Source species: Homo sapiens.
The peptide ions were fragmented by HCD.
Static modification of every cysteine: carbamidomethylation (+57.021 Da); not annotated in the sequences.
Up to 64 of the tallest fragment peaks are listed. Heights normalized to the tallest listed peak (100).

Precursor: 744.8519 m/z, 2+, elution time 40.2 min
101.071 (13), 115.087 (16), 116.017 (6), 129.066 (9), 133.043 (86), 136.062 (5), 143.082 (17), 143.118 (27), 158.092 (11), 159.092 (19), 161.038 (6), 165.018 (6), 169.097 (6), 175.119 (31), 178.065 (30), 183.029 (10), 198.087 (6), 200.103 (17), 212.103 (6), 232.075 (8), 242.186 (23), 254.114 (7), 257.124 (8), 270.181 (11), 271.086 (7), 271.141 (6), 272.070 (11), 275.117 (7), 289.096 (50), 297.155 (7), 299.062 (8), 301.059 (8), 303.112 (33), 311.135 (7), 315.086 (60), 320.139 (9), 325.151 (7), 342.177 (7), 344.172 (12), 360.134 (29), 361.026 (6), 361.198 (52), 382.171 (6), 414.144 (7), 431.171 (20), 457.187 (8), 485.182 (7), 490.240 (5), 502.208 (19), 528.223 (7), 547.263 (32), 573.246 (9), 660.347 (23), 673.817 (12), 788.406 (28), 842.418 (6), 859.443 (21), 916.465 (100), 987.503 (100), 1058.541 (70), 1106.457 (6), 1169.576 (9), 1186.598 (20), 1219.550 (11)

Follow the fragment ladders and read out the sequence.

The 2+ precursor at m/z 744.8519 corresponds to a neutral mass of 1487.689 Da.

The y-ion series, read from the C-terminus, with a start of 19.018 (water plus a proton):
y1 175.119: +156.101 = R
y2 361.198: +186.079 = W
y3 490.240: +129.042 = E
y4 547.263: +57.023 = G
y5 660.347: +113.084 = L/I
y6 788.406: +128.059 = Q
y7 859.443: +71.037 = A
y8 916.465: +57.022 = G
y9 987.503: +71.038 = A
y10 1058.541: +71.038 = A
y11 1186.598: +128.057 = Q
From: last y ion; to: whole peptide (MH+); difference: 302.10 = residues not identified by this step

Here is the b series, read from the N-terminus and starting from a proton (1.007):
b2 143.082: +142.075 = tentatively A + A
b3 303.112: +160.030 = C(+57.02)
b4 431.171: +128.059 = Q
b5 502.208: +71.037 = A
b6 573.246: +71.038 = A

The steps fix [142.075 Da]CQAAGAQLGEWR, where a mass stands for residues that they leave open. Leu and Ile weigh the same, so both are written L.

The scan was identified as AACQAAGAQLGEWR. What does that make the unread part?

142.075: AA, 142.074 by calculation
Its calculated mass is 1487.694 Da, and the precursor gives 1487.689.

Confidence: almost certain, 99%
Explained peaks: 101.071 Q immonium, 115.087 a2, 129.066 internal-AG, 133.043 C(cam) immonium, 143.082 b2, 158.092 y1-NH3, 159.092 W immonium, 175.119 y1, 200.103 internal-QA, 232.075 internal-AC, 257.124 internal-GAQ, 271.141 internal-QAA, 275.117 a3, 289.096 internal-CQ, 303.112 b3, 344.172 y2-NH3, 360.134 internal-ACQ, 361.198 y2, 414.144 b4-NH3, 431.171 b4, 485.182 b5-NH3, 490.240 y3, 502.208 b5, 547.263 y4, 573.246 b6, 660.347 y5, 673.817 y12++, 788.406 y6, 842.418 y7-NH3, 859.443 y7, 916.465 y8, 987.503 y9, 1058.541 y10, 1169.576 y11-NH3, 1186.598 y11